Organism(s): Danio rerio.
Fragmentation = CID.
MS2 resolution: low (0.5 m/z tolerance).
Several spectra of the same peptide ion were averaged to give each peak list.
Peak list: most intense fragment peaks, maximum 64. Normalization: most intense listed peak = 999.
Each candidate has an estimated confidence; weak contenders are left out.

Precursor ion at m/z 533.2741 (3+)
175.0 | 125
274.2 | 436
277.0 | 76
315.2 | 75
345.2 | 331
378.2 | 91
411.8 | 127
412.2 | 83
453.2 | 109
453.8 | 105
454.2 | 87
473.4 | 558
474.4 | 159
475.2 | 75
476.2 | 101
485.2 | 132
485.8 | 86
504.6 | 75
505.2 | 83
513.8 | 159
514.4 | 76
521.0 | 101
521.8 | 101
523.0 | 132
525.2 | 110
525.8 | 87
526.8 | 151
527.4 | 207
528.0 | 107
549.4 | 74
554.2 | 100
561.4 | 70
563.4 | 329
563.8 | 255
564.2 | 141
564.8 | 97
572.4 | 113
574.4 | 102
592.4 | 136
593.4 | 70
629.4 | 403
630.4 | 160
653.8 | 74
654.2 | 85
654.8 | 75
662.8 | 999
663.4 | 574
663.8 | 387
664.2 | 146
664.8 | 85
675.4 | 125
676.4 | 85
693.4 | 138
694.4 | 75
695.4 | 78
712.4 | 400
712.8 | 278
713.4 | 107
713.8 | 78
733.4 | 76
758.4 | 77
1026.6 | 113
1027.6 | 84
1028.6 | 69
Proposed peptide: M(+15.99)VMTLTFEGVQAVR [60%]; else MVM(+15.99)TLTFEGVQAVR [35%]
The doubt is over which residue is modified.
Explained peaks for the leading candidate:
662.8  b12++
473.4  y4+
274.2  y2+
629.4  y6+
712.4  b13++
345.2  y3+
563.4  b10++
527.4  prec-H2O+++
630.4  y6+ iso1
513.8  b9++
474.4  y4+ iso1
693.4  b6+
592.4  b5+
485.2  b8++
411.8  b7-H2O++
175.0  y1+
675.4  b6-H2O+
572.4  y5+
1026.6  b9+
453.2  y8++
476.2  b8-H2O++
378.2  b3+
1027.6  b9+ iso1
758.4  y7+
694.4  b6+ iso1
315.2  y6++
653.8  b12-H2O++
593.4  b5+ iso1